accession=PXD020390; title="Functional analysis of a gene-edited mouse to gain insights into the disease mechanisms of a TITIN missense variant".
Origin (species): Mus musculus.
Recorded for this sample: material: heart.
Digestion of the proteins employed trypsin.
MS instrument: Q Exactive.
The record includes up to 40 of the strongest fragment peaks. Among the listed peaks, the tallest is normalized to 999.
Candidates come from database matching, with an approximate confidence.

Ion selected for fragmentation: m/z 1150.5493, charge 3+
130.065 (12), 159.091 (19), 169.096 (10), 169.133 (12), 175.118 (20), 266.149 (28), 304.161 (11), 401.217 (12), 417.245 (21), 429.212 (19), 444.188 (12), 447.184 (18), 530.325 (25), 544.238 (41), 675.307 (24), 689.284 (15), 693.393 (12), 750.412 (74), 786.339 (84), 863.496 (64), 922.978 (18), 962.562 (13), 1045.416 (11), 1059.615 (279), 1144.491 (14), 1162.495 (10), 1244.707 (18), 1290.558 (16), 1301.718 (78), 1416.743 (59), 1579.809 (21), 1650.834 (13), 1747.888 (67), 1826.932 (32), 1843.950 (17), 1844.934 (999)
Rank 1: ISNVGEDSC[Carbamidomethyl]TVQWEPPAYDGGQPVLGYILER
ID confidence: very high, 99%
Could also be: none
Modifications: carbamidomethylation on C9; Monoisotopic mass: 3448.6245 Da; Cleavages seen: 18 of 30; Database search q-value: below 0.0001; Protein: Myosin-binding protein C, cardiac-type (Mybpc3, O70468); Residues: 776-806
Peak annotations:
- y1, 175.118
- y2, 304.161
- y3, 417.245
- y4, 530.325
- y5, 693.393
- y6, 750.412
- y7, 863.496
- y8, 962.562
- y9, 1059.615
- y11, 1244.707
- y12, 1301.718
- y13, 1416.743
- y14, 1579.809
- y15, 1650.834
- y16, 1747.888
- y17, 1844.934
- y17²⁺, 922.978
- b11, 1162.495
- b12, 1290.558
- y17-H2O, 1826.932
- b10-H2O, 1045.416
- b11-H2O, 1144.491
- internal-PA, 169.096
- internal-PPA, 266.149
- internal-PPAY, 429.212
- internal-QWE, 444.188
- internal-PAYD, 447.184
- internal-PPAYD, 544.238
- W immonium, 159.091